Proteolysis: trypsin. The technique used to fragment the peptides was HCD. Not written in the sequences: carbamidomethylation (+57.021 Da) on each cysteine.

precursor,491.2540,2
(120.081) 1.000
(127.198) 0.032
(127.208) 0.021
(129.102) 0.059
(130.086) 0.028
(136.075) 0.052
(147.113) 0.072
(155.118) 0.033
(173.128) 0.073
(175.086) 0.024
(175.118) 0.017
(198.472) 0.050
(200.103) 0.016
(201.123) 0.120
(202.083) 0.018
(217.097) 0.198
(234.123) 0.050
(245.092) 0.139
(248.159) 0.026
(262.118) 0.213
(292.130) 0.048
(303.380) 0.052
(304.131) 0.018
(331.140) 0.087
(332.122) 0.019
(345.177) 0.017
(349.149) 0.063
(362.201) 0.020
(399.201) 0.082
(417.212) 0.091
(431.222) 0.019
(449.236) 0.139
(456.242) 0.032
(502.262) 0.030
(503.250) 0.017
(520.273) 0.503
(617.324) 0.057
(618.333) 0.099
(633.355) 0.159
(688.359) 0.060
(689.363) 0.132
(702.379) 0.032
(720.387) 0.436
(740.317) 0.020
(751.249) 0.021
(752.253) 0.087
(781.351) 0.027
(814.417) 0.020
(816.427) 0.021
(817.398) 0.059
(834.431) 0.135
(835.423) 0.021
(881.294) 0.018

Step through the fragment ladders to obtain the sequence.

The precursor m/z of 491.2540 at charge 2+ translates to a neutral mass of 980.493 Da.

With water plus a proton (19.018) as the starting point, the y ladder from the C-terminus reads:
y1 147.113: +128.095 = K
y2 248.159: +101.046 = T
y3 362.201: +114.042 = N
y4 449.236: +87.035 = S
y5 520.273: +71.037 = A
y6 633.355: +113.082 = L/I
y7 720.387: +87.032 = S
y8 834.431: +114.044 = N
Last y ion to MH+: 147.07 = F

b series, N-terminal residue first, counted from a proton (1.007):
b2 262.118: +261.111 = possibly F + N
b3 349.149: +87.031 = S

The peptide comes out as FNSIASNTK, calculated mass 980.493 Da. Caveat: nothing in these steps tells L from I.

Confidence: 99%
Fragment ions: imm(F) 120.081, y1-H2O 129.102, y1-NH3 130.086, y1 147.113, int SI-CO 173.128, int SI 201.123, int NS 202.083, a2 234.123, b2-NH3 245.092, y2 248.159, b2 262.118, b3-H2O 331.140, b3-NH3 332.122, y3-NH3 345.177, b3 349.149, y3 362.201, y4-H2O 431.222, y4 449.236, y5-H2O 502.262, y5-NH3 503.250, y5 520.273, y6 633.355, y7-H2O 702.379, y7 720.387, y8-H2O 816.427, y8 834.431